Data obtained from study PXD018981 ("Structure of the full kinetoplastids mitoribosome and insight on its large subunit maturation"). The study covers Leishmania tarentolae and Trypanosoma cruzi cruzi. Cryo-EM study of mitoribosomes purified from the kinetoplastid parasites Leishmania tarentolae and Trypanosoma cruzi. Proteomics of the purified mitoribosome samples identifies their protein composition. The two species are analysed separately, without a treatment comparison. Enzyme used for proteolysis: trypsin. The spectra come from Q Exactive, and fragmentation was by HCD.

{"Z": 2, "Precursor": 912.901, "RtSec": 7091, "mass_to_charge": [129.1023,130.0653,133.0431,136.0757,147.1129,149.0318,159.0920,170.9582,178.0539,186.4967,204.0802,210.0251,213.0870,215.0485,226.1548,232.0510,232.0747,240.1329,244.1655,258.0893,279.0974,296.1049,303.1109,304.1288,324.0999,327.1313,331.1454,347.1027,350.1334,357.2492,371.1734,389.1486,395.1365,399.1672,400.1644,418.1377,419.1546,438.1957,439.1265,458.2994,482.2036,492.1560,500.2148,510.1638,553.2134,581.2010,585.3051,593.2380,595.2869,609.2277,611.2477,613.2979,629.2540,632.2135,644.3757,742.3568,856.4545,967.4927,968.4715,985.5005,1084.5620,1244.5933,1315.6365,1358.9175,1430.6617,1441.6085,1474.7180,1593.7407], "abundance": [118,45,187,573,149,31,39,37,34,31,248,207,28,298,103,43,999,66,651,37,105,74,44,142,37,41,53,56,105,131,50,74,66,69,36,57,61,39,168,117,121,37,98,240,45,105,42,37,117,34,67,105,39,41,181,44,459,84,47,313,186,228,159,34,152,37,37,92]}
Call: AC[Carbamidomethyl]YDAC[Carbamidomethyl]VEPDWTLPK
Est. probability: 0.99
Modified residues: carbamidomethylation on C2 and carbamidomethylation on C6 | Elemental formula: C80H117N19O26S2 | Calculated mass: 1823.7859 Da | Bonds covered: 12 of 14 | Measured neutral mass: 1823.787 Da
Fragment assignments:
- y1-18, 129.1023
- Imm-C(cam), 133.0431
- Imm-Y, 136.0757
- y1, 147.1129
- Imm-W, 159.0920
- a2, 204.0802
- int(PD), 213.0870
- y2-18, 226.1548
- b2, 232.0747
- y2, 244.1655
- int(YD), 279.0974
- int(C[Carbamidomethyl]Y-28), 296.1049
- int(C[Carbamidomethyl]Y), 324.0999
- int(AC[Carbamidomethyl]V), 331.1454
- int(DAC[Carbamidomethyl]), 347.1027
- int(YDA), 350.1334
- y3, 357.2492
- int(C[Carbamidomethyl]VE), 389.1486
- b3, 395.1365
- int(PDW), 399.1672
- int(C[Carbamidomethyl]YD), 439.1265
- y4, 458.2994
- b4-18, 492.1560
- int(PDWT), 500.2148
- b4, 510.1638
- b5, 581.2010
- int(PDWTL), 613.2979
- y5, 644.3757
- y7, 856.4545
- y8-18, 967.4927
- y8-17, 968.4715
- y8, 985.5005
- y9, 1084.5620
- y10, 1244.5933
- y11, 1315.6365
- y12, 1430.6617